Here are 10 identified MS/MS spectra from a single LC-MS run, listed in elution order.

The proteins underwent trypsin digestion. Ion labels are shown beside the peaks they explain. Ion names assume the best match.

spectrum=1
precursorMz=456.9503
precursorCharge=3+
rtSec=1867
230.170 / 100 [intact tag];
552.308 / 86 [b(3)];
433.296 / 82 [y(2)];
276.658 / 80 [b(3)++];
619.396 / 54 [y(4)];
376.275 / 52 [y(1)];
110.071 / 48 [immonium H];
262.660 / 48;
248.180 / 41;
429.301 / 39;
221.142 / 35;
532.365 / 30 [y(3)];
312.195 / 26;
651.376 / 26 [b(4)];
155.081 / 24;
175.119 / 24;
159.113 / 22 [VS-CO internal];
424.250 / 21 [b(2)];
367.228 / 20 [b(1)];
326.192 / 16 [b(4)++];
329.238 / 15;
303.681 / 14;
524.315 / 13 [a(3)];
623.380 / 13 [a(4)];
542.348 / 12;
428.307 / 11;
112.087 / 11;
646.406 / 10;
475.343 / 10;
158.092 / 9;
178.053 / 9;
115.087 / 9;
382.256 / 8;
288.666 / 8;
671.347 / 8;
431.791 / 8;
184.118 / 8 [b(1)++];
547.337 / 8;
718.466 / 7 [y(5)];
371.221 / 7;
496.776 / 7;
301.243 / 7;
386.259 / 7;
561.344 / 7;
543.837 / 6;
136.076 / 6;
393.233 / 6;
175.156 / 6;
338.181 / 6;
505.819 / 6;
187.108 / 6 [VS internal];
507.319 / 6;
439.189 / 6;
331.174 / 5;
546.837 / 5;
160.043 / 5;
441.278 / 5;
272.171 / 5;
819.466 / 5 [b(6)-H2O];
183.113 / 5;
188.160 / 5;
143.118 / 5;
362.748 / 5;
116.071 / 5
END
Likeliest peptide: [TMT6plex]-HGQVVSVGK[TMT6plex], 99%

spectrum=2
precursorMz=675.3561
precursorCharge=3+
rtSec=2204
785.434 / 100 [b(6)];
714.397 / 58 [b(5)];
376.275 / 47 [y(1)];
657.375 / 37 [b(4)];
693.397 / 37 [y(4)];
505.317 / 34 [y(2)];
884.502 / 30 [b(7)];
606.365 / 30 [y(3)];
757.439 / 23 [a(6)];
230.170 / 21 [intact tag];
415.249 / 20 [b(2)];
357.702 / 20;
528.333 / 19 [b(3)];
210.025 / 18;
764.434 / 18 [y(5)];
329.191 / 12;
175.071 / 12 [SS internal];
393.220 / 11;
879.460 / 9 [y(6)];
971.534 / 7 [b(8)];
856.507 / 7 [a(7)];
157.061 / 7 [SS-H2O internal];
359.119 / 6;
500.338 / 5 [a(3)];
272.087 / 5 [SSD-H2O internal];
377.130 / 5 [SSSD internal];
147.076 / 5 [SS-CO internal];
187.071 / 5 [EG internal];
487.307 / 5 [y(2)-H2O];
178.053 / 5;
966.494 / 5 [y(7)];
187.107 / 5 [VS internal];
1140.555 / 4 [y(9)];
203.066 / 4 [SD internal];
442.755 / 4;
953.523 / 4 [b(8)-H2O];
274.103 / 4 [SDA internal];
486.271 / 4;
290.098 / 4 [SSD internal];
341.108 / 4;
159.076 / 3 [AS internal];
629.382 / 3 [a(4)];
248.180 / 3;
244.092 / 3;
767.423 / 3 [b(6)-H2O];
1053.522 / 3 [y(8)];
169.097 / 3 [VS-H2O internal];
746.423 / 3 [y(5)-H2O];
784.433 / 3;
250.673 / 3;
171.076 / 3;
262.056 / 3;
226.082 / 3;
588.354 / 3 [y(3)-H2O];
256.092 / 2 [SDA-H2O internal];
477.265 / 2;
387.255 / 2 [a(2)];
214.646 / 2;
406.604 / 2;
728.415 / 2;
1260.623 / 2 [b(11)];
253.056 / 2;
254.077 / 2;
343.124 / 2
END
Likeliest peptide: [TMT6plex]-GQIEGAVSSSDASTEK[TMT6plex], 99%

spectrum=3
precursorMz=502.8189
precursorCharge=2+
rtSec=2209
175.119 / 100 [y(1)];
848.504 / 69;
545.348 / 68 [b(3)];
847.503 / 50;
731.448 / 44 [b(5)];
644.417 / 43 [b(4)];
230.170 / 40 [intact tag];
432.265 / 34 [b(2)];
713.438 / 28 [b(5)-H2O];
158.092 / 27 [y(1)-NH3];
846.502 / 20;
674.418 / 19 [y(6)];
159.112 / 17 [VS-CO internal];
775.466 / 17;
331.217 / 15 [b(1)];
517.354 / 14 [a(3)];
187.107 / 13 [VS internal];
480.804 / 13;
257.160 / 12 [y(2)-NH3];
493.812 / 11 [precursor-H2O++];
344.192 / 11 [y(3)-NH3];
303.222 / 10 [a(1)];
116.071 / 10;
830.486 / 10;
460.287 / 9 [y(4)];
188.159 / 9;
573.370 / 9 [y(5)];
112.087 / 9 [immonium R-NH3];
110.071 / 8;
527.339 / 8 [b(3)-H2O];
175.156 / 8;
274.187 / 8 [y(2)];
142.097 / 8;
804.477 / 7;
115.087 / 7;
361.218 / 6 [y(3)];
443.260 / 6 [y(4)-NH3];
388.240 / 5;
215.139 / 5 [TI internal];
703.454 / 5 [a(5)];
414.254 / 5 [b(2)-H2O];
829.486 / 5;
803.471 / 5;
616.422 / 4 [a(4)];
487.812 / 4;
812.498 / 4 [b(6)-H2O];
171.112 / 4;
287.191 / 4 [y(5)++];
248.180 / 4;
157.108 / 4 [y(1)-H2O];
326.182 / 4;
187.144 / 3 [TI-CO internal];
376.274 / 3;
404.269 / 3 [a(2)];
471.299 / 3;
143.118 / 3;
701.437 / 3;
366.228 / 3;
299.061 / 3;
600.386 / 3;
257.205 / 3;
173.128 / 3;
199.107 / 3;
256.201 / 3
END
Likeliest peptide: [TMT6plex]-TTIVSVR, 99%

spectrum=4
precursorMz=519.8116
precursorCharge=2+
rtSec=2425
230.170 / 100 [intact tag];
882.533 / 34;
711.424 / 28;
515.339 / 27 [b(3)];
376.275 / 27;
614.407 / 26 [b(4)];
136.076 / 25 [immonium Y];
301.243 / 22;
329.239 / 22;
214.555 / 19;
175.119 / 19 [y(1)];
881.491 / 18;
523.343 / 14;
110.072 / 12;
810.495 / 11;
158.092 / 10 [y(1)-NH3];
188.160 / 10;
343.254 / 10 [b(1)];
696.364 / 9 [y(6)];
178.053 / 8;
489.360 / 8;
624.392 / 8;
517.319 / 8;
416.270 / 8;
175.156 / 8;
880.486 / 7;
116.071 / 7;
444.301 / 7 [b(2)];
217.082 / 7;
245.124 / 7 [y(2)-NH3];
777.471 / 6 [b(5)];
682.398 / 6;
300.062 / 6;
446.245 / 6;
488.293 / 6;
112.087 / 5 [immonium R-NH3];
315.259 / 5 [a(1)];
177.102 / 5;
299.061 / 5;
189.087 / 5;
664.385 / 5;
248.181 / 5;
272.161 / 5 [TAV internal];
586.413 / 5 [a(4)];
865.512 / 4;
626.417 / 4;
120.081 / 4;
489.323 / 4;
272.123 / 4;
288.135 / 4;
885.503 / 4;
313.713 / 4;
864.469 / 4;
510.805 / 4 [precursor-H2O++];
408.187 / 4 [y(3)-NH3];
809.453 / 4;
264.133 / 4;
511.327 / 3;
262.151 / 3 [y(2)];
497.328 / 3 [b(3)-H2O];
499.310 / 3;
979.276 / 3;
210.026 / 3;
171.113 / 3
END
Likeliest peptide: [TMT6plex]-LTAVYSR, 98%

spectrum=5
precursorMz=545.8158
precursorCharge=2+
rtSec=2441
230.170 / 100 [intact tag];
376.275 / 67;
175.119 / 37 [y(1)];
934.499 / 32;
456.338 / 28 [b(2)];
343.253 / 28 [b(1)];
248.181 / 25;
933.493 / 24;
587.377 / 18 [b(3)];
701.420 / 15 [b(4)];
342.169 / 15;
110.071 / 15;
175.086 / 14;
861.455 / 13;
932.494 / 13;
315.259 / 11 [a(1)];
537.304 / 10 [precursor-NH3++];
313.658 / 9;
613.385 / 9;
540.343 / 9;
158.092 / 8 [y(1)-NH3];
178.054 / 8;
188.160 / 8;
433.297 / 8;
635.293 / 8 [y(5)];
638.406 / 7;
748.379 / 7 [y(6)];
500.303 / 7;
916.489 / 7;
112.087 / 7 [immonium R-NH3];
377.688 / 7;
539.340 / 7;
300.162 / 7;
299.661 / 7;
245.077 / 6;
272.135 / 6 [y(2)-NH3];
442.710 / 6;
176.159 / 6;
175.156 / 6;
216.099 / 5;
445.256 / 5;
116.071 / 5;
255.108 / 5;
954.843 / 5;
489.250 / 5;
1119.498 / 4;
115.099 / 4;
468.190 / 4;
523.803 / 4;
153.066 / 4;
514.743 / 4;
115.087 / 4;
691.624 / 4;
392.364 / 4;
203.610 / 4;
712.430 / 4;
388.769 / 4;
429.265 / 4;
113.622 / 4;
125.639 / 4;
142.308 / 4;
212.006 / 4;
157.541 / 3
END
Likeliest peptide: [TMT6plex]-LIMNTNR, 90%

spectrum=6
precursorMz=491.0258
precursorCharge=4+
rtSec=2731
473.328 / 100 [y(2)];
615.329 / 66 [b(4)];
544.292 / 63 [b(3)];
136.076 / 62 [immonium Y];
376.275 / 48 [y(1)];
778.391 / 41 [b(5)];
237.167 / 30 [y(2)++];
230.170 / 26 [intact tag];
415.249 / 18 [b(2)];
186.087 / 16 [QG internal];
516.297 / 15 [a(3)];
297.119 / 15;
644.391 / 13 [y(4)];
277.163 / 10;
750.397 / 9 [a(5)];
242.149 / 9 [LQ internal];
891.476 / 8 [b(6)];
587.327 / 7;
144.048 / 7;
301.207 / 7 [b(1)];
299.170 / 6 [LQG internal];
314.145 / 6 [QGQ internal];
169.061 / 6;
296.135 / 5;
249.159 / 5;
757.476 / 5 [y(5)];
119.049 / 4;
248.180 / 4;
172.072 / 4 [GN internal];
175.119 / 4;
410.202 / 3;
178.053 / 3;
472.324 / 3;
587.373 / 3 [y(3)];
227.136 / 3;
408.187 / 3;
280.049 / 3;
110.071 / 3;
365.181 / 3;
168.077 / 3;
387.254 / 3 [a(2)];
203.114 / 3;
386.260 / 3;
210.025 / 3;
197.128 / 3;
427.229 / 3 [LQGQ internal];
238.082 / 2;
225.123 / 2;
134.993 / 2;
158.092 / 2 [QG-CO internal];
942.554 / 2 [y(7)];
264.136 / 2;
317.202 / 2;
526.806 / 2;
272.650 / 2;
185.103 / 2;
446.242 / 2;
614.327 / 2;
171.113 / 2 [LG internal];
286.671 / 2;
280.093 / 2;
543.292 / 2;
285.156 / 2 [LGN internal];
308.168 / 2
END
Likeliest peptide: [TMT6plex]-ANEAYLQGQLGNPK[TMT6plex], 99%

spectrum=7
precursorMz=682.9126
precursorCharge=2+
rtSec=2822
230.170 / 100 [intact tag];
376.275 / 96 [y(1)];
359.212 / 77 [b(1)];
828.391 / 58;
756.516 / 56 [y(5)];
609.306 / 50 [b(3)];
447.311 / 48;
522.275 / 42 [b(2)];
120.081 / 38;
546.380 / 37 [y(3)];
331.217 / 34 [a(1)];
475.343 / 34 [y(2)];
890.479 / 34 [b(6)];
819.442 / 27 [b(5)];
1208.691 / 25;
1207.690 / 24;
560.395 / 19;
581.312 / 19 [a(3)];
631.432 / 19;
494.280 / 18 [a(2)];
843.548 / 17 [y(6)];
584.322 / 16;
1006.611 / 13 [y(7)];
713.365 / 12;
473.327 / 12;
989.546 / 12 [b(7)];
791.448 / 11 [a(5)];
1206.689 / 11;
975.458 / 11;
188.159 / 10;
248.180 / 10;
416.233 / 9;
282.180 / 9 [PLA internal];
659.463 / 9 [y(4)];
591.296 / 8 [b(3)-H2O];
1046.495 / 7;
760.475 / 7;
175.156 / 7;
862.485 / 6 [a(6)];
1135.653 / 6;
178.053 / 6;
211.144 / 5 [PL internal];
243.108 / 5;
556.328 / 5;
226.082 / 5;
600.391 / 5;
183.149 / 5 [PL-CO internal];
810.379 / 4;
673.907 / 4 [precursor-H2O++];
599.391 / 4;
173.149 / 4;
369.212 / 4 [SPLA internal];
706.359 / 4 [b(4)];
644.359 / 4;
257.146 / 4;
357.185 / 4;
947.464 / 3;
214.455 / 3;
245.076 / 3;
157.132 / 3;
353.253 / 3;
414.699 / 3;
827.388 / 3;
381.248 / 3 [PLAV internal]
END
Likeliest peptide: [TMT6plex]-EYSPLAVK[TMT6plex], 99%
Looks chimeric with: [TMT6plex]-EGPAEDFANQEAIAK[TMT6plex] (3+), giving b(2) 416.233 | y(2) 447.311 | y(3) 560.395 | b(4) 584.322 | y(4) 631.432 | b(5) 713.365 | y(5) 760.475 | b(6) 828.391 | b(7) 975.458 | b(8) 1046.495

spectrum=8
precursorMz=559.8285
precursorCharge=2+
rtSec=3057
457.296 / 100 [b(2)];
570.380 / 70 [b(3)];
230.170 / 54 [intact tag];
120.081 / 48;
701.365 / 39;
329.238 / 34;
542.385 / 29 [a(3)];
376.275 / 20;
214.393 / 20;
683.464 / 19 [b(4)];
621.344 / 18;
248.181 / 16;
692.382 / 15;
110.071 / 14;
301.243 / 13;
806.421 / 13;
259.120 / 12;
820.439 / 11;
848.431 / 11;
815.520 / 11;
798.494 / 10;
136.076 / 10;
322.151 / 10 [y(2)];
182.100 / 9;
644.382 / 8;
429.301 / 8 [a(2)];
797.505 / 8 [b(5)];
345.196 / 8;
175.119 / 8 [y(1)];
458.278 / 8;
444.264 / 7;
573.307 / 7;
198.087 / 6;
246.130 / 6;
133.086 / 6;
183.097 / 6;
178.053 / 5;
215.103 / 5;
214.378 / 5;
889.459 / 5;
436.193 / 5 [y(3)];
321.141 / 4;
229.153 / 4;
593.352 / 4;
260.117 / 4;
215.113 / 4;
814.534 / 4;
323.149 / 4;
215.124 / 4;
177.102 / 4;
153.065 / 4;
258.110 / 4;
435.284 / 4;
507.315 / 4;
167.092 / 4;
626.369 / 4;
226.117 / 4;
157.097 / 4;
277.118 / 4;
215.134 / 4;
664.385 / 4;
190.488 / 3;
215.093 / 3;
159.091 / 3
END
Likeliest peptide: [TMT6plex]-QVLLNM[Oxidation]R, 90%

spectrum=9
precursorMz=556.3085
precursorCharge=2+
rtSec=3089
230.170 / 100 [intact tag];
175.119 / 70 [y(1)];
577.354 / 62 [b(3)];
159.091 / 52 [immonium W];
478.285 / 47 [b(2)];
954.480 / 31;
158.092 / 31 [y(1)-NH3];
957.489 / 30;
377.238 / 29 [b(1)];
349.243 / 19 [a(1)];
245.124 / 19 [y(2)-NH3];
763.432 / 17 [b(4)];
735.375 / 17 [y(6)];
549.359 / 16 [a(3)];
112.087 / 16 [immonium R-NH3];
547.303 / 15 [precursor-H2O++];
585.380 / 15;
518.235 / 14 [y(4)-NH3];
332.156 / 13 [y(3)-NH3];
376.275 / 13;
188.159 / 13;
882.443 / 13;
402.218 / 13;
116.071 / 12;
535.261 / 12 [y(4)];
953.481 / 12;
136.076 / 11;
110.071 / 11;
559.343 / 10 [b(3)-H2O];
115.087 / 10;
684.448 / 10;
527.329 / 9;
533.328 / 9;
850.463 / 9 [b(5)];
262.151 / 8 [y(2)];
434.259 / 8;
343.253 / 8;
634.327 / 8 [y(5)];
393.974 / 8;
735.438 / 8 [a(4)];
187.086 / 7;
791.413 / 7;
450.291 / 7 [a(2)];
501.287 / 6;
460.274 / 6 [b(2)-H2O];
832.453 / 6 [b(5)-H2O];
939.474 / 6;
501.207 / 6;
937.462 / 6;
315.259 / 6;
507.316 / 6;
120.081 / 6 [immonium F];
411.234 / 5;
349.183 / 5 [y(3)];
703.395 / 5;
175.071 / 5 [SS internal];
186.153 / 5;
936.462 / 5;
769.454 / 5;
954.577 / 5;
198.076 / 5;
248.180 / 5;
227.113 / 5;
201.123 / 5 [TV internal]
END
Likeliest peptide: [TMT6plex]-FTVWSSR, 99%
Looks chimeric with: [TMT6plex]-ILEVPVGR (2+), giving y(5) 527.329 | b(3) 585.380 | b(4) 684.448 | y(7) 769.454

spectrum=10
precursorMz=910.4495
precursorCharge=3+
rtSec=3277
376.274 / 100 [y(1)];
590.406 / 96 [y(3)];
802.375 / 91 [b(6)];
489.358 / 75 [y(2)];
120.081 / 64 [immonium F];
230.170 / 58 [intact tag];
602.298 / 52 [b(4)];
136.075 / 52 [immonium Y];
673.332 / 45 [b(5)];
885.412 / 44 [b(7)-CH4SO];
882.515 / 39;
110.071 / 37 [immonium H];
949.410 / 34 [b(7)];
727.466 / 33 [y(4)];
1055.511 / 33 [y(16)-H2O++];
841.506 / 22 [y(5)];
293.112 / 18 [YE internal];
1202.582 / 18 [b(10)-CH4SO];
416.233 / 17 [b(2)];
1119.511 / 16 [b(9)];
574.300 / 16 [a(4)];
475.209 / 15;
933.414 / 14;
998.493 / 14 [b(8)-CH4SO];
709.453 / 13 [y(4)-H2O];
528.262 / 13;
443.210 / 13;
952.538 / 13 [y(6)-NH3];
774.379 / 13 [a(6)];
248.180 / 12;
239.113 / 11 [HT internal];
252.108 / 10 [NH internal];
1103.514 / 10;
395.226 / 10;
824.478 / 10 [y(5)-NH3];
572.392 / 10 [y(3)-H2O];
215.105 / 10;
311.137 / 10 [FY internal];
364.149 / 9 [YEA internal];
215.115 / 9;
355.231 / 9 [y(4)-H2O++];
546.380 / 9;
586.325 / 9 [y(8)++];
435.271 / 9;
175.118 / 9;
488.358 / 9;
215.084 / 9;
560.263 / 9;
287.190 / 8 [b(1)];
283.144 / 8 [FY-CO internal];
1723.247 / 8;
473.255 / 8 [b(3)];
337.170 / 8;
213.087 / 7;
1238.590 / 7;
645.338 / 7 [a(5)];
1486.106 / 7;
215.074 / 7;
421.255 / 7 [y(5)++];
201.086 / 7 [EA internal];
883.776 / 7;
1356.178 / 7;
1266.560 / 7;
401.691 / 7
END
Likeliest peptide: [TMT6plex]-GEGEAEM[Oxidation]LGFYEAMQNHTIK[TMT6plex], 99%